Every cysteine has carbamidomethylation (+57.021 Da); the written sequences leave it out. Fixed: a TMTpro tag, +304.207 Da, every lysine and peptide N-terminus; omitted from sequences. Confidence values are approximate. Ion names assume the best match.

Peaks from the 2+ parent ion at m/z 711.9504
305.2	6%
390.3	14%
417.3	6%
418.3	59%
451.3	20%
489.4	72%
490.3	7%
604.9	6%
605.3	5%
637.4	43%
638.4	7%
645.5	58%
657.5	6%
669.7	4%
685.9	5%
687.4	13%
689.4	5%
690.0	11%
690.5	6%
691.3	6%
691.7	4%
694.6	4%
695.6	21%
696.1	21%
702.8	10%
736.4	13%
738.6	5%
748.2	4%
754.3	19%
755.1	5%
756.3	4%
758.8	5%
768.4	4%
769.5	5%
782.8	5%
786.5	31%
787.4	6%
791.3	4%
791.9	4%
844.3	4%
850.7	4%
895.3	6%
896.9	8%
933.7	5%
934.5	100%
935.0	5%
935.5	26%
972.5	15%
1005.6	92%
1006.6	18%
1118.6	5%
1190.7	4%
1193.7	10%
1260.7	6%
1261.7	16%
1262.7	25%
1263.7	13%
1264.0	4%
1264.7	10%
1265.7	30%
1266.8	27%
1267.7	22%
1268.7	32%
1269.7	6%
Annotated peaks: y1 +K 451.3; y2 +W 637.4; y3 +V 736.4; y5 +PT 934.5; y6 +A 1005.6; b1 +I 418.3; b2 +A 489.4; b4 +PT 687.4; b5 +V 786.5; b6 +W 972.5; b5-H2O 768.4; b5-NH3 769.5; a1 390.3; prec-H2O²⁺ 702.8; b2 isotope 490.3; y2 isotope 638.4; b5 isotope 787.4; y6 isotope 1006.6
Suggested sequence: IAPTVWK (98%)
PTMs: only the fixed ones | Theoretical neutral mass: 1421.8892 Da | Error: -2.1 ppm | Cleavages seen: 5 of 6 | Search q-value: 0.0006 | Neutral mass: 1421.886 Da | Stretches of unproven order: P3-T4

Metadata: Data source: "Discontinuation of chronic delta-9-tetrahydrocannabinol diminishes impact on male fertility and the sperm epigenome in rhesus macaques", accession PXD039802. The sample under study is from Macaca mulatta. Recorded for this sample: run type: fraction series; material: seminal fluid; mixed conditions: pre-THC, moderate THC, heavy THC and post-discontinuation samples plus pooled reference. Cleavage enzyme: trypsin. The experiment used Orbitrap Fusion as its mass spectrometer. Fragment m/z values are accurate only to about 0.5.